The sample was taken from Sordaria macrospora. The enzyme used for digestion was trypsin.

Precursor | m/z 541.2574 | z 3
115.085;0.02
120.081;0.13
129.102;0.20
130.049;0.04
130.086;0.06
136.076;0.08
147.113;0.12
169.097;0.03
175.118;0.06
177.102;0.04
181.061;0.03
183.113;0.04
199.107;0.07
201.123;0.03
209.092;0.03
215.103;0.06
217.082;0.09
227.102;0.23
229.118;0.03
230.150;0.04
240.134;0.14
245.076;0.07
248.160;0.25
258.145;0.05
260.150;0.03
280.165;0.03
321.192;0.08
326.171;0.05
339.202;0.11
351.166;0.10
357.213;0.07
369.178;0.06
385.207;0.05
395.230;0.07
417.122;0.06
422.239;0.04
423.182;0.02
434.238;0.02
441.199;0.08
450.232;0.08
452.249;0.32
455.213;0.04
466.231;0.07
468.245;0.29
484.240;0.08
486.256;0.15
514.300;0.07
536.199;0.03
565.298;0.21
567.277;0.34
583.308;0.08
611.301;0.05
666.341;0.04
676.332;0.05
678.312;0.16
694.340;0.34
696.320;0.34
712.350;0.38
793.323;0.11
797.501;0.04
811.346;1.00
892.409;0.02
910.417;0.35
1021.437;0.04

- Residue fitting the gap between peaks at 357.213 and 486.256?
  The gap amounts to 129.043; the matching residue is glutamate (E) at residue mass 129.043.

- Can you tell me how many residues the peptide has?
  Number of residues: 14.

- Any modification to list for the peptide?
  No modifications to list.

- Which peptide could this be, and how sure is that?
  {"EKVEPEVDEDGFTK": 0.99}

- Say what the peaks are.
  {"y7": 811.346, "b6": 712.350, "y8": 910.417, "b6-H2O": 694.340, "y5": 567.277, "y6": 696.320, "y4": 452.249, "b4-H2O": 468.245, "y2": 248.160, "internal-EP": 227.102, "b5-H2O": 565.298, "y1-H2O": 129.102, "y6-H2O": 678.312, "b4": 486.256, "b2-H2O": 240.134, "Imm-F": 120.081, "y1": 147.113, "b3-H2O": 339.202, "internal-DE-CO": 217.082, "b5": 583.308, "internal-PEVD": 441.199, "internal-DE": 245.076, "b3": 357.213, "internal-EP-CO": 199.107, "y3": 395.230, "internal-VD": 215.103, "y1-NH3": 130.086, "internal-DEDG": 417.122, "b2": 258.145, "internal-VEP": 326.171, "y9-H2O": 1021.437, "a2": 230.150, "b8-NH3++": 455.213, "internal-EP-H2O": 209.092, "internal-VE": 229.118, "internal-VE-CO": 201.123, "y8-H2O": 892.409, "y4-H2O": 434.238}